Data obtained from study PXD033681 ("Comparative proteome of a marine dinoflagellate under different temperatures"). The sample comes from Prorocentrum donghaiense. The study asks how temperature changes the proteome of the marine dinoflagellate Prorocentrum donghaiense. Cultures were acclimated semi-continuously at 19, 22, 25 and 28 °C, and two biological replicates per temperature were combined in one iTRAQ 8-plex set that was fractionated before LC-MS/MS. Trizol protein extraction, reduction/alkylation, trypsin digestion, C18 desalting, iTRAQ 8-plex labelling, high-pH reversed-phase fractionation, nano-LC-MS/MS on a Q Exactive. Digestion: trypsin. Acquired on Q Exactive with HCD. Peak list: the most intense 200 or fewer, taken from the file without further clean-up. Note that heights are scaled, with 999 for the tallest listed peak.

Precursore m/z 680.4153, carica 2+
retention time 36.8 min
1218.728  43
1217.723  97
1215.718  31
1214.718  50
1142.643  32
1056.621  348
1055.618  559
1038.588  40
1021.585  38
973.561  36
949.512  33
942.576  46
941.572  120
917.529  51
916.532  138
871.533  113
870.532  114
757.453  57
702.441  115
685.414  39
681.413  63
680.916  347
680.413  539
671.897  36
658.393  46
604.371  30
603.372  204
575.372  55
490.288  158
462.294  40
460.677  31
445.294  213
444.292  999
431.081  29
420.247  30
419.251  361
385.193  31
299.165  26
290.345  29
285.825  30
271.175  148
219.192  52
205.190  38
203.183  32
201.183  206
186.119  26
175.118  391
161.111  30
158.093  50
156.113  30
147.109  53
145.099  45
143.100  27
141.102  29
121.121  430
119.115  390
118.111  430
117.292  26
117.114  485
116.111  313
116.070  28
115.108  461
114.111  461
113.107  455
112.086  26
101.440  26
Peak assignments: y_1 +R = 175.118, y_4 +GVI = 444.292, y_6 +VD = 658.393, y_7 +V = 757.453, y_8 +L = 870.532, y_9 +A = 941.572, b_1 +[+304.2054]-N = 419.251, b_2 +A = 490.288, b_3 +L = 603.372, b_4 +V = 702.441, b_6 +VD = 916.532, b_7 +G = 973.561, y_1-NH3 = 158.093, y_2-NH3 = 271.175, b_4-NH3 = 685.414, a_2 = 462.294, a_3 = 575.372, prec-NH3²⁺ = 671.897, prec²⁺ = 680.413, imm(R-NH3) = 112.086, reporter = 113.107, reporter = 114.111, reporter = 115.108, reporter = 116.111, reporter = 117.114, reporter = 118.111, reporter = 119.115, reporter = 121.121, y_4 iso1 = 445.294, b_3 iso1 = 604.371, prec²⁺ iso1 = 680.916, prec²⁺ iso2 = 681.413, y_8 iso1 = 871.533, b_6 iso1 = 917.529, y_9 iso1 = 942.576
Leading candidate: [+304.2054]-NALVVDGVIR (99%)
Molecular formula: C53[13C]7H106N17[15N]O17
Mass error: -2.1 ppm
Share of listed intensity explained: 79%
Bond coverage: 7 of 9
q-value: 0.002
Order not shown by the fragments: V5-D6, V8-I9